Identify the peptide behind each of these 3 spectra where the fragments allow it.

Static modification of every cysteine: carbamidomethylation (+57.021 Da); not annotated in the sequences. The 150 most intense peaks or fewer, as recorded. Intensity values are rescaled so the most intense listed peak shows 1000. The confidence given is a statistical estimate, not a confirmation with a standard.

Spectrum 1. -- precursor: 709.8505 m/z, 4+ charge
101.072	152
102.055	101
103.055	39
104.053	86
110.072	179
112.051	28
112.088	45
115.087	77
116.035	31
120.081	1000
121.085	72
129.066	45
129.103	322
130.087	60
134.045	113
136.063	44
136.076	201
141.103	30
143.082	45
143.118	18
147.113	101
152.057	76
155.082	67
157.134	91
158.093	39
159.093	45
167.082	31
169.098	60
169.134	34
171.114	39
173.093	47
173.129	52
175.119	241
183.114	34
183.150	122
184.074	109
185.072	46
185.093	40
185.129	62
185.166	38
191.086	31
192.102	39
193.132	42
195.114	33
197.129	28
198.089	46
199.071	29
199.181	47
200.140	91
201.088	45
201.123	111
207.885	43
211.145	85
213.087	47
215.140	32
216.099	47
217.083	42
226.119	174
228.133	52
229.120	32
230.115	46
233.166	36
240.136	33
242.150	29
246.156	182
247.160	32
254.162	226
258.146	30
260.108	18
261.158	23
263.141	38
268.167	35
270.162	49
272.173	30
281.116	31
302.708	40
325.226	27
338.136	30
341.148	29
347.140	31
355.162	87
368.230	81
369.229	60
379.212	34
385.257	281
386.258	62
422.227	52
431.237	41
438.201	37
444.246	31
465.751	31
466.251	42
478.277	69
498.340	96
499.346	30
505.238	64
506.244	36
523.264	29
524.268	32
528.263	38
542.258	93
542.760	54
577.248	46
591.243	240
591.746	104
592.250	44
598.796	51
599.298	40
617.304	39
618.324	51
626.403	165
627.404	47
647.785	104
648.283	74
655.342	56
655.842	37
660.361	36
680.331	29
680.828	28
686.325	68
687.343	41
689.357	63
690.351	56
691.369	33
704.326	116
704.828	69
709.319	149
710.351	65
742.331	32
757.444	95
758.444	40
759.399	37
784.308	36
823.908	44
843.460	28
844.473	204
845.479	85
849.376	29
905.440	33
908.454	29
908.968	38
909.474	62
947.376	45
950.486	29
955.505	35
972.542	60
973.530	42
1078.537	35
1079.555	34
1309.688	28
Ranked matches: no peptide assigned
Precursor neutral mass: 2835.373 Da

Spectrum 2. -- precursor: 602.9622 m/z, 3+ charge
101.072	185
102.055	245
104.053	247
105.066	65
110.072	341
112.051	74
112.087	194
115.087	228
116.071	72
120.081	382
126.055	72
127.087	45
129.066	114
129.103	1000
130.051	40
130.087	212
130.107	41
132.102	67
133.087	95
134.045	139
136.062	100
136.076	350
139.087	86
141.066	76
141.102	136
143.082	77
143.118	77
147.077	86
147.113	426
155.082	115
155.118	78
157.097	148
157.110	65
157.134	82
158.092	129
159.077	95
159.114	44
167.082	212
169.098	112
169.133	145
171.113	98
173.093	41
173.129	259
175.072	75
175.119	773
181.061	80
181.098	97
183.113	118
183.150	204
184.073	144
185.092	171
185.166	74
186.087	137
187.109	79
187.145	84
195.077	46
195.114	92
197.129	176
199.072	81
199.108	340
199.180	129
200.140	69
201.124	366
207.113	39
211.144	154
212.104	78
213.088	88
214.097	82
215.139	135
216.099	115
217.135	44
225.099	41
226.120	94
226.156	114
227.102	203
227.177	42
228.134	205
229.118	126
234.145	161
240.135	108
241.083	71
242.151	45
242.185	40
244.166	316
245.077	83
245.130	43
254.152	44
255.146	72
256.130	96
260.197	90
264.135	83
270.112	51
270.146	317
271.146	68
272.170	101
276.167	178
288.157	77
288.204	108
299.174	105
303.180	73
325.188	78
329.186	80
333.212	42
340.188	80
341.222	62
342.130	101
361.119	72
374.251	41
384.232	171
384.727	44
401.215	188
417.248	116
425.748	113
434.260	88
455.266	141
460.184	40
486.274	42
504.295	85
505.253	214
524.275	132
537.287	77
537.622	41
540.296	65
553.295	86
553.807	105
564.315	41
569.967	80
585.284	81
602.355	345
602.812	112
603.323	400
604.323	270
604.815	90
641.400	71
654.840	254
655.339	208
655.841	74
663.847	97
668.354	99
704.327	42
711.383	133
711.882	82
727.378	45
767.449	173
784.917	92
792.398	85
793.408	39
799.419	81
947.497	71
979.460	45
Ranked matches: no peptide assigned
Precursor neutral mass: 1805.865 Da

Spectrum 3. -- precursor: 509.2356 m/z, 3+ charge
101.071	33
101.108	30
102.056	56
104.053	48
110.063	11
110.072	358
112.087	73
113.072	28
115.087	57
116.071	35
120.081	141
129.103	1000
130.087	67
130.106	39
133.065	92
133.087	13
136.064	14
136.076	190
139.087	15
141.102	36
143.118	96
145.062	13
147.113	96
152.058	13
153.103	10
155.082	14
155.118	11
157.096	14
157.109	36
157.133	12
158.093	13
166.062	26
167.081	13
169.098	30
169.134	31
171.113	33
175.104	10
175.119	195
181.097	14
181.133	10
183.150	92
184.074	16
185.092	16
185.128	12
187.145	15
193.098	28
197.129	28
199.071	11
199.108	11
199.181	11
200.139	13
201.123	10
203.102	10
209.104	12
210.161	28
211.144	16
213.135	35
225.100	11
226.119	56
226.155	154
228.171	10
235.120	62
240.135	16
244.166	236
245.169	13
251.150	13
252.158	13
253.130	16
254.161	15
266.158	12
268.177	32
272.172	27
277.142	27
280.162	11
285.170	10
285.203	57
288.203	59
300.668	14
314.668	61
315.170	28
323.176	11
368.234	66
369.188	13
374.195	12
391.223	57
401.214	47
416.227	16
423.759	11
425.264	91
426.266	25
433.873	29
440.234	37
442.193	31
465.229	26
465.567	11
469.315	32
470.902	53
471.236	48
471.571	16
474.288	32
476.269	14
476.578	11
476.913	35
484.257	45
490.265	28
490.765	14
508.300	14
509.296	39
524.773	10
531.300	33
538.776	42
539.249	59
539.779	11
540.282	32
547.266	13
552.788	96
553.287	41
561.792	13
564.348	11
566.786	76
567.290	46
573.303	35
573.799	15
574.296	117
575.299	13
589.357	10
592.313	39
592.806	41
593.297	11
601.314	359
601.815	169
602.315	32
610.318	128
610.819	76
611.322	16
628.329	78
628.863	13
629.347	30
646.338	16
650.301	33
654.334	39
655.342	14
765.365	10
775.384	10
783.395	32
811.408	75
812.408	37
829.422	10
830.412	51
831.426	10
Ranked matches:
* RKT(+79.97)YNENDHLR, 0.70
* RKTY(+79.97)NENDHLR, 0.25
Precursor neutral mass: 1524.685 Da
Ion assignments under the best match:
- y1 +R, 175.119
- y2 +L, 288.203
- y3 +H, 425.264
- y3++, 213.135
- y5 +ND, 654.334
- b2 +RK, 285.203
- y1-H2O, 157.109
- y1-NH3, 158.093
- y6-H2O, 765.365
- b2-NH3, 268.177
- b3-NH3++, 225.100
- b4-H3PO4, 531.300
- b4-H3PO4++, 266.158
- b5-H3PO4++, 323.176
- precursor-H3PO4+++, 476.578
- immonium K, 101.108
- immonium E, 102.056
- immonium H, 110.072
- immonium R-NH3, 112.087
- immonium Y, 136.076
- y3 isotope, 426.266
- y5 isotope, 655.342

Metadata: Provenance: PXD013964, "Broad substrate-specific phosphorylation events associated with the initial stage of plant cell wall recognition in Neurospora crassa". The material is from Neurospora crassa. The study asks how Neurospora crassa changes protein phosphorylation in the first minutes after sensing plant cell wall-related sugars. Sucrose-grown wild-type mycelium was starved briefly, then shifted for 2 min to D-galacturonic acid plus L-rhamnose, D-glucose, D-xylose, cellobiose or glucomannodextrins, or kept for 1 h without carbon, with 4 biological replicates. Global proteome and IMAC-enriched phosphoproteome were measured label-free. MS used: Q Exactive.